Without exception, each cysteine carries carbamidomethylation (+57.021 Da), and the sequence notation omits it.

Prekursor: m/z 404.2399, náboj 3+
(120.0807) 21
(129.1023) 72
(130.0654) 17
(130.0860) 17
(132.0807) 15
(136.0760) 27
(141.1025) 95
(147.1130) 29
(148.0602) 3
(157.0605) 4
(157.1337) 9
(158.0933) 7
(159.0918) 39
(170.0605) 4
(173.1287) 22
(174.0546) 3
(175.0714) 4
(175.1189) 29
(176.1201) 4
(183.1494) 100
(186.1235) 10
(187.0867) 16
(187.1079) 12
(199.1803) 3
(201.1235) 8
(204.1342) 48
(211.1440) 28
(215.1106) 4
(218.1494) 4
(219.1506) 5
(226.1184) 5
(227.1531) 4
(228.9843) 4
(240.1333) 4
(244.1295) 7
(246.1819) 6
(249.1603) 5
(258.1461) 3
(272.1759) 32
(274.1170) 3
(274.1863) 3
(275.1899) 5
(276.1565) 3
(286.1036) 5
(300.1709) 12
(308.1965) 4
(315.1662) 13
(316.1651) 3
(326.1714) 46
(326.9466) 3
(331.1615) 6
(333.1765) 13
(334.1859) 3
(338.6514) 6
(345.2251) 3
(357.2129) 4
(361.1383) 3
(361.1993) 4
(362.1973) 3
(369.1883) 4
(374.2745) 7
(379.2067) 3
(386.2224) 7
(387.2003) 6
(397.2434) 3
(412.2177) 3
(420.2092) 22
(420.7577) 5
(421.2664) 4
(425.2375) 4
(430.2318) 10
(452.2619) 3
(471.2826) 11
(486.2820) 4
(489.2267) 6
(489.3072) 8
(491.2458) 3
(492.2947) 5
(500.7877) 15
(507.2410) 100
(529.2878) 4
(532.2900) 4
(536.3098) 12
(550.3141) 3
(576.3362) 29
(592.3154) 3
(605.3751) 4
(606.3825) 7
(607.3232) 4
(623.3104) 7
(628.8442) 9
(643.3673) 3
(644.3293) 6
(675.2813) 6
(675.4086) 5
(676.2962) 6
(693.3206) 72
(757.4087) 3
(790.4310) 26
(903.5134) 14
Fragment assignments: 183.1494 a2 | 129.1023 y1-H2O | 326.1714 int PLD | 576.3362 y5 | 147.1130 y1 | 211.1440 b2 | 790.4310 y7 | 130.0860 y1-NH3 | 500.7877 y9++ | 903.5134 y8 | 536.3098 b5 | 430.2318 int VSDK | 489.3072 y4 | 374.2745 y3 | 331.1615 int SDK | 246.1819 y2 | 387.2003 y7-NH3++ | 675.4086 y6 | 308.1965 b3 | 425.2375 int PLDV | 452.2619 y8++
Candidate: PLPLDVSDKVK [99%]
Formula: C55H95N13O17
Calculated monoisotopic mass: 1209.6969 Da
Cleavage: one end was not made by the enzyme

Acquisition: Conditions of this sample: organism: Metallosphaera javensis; material: whole cells; treatment: none (host monoculture). Proteolysis was carried out with trypsin. Fragmentation: HCD; instrument: Orbitrap Exploris 480.